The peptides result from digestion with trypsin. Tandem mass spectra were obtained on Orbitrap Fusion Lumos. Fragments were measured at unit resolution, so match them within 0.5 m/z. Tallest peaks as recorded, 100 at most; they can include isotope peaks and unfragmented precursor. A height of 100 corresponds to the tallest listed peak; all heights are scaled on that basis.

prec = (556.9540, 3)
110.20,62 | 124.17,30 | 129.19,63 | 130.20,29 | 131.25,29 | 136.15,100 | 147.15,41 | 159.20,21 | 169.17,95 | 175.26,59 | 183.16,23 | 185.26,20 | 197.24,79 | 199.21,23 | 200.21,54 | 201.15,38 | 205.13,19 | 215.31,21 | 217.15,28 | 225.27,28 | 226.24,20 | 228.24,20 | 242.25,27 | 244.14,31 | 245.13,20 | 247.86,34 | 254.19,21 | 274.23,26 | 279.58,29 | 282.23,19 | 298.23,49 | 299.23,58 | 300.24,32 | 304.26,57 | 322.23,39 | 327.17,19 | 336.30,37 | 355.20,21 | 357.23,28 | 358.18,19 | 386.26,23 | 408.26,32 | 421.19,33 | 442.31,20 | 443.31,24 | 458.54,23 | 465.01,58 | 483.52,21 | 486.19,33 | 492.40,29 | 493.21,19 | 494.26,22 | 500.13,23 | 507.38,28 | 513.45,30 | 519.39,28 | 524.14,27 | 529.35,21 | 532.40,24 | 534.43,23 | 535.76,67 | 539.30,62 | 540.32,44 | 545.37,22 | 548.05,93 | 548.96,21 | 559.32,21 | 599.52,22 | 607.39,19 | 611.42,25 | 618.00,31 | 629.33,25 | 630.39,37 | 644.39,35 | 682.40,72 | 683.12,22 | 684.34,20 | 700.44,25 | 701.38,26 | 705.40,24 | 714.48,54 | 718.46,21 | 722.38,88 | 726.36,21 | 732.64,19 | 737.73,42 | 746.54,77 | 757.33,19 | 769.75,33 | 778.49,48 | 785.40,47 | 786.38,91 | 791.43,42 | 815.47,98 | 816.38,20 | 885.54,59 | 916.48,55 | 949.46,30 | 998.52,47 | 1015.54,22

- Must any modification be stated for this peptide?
  The answer is yes: oxidation on M12.

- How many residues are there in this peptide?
  Peptide length = 13 residues.

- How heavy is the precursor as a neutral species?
  In daltons, 1667.840, from (m/z − 1.00728) × 3.

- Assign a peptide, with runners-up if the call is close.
  LQENRLEDLHVM(+15.99)R
Match probability: 0.99
Close rivals: nothing close

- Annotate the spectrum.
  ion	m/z
immonium H	110.20
y1	175.26
b2	242.25
y2	322.23
y3	421.19
b7^2	442.31
y7^2	458.54
b8^2	500.13
y11^2	714.48
y12^2	778.49
y6	786.38
b8	998.52

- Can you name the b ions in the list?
  b2, b7 and b8.

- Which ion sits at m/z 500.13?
  m/z 500.13: b8^2, the first 8 residues (LQENRLED), charge 2+.

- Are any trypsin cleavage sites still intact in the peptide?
  Number missed: 1, directly after R5.